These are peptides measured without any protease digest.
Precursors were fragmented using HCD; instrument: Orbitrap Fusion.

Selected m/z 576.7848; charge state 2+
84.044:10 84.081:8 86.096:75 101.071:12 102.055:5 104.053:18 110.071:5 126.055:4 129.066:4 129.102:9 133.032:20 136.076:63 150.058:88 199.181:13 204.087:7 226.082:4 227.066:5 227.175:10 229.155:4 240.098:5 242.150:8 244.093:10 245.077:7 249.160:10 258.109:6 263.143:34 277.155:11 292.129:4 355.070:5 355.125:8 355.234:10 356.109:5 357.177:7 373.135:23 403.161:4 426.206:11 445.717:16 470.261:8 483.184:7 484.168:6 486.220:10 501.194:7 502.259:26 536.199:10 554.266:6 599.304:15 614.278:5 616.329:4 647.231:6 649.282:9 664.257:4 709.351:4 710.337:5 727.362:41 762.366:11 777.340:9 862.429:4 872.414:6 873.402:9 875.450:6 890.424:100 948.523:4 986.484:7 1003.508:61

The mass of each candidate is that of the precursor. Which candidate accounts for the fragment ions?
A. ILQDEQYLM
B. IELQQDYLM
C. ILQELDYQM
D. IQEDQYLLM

Candidate A, ILQDEQYLM. The matched b and y ions number 11 for A, 6 for B, 5 for C and 8 for D.

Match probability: 99%
What each peak is:
150.058 y1
263.143 y2
426.206 y3
554.266 y4
227.175 b2
355.234 b3
470.261 b4
599.304 b5
727.362 b6
890.424 b7
1003.508 b8
709.351 b6-H2O
710.337 b6-NH3
872.414 b7-H2O
873.402 b7-NH3
986.484 b8-NH3
199.181 a2
862.429 a7
227.066 DE-H2O internal
240.098 EQ-H2O internal
242.150 LQ internal
244.093 QD internal
245.077 DE internal
249.160 YL-CO internal
258.109 EQ internal
277.155 YL internal
292.129 QY internal
355.125 QDE-H2O internal
357.177 LQD internal
373.135 QDE internal
486.220 LQDE internal
501.194 QDEQ internal
536.199 DEQY internal
84.044 imm E-H2O
86.096 imm L/I
101.071 imm Q
102.055 imm E
104.053 imm M
136.076 imm Y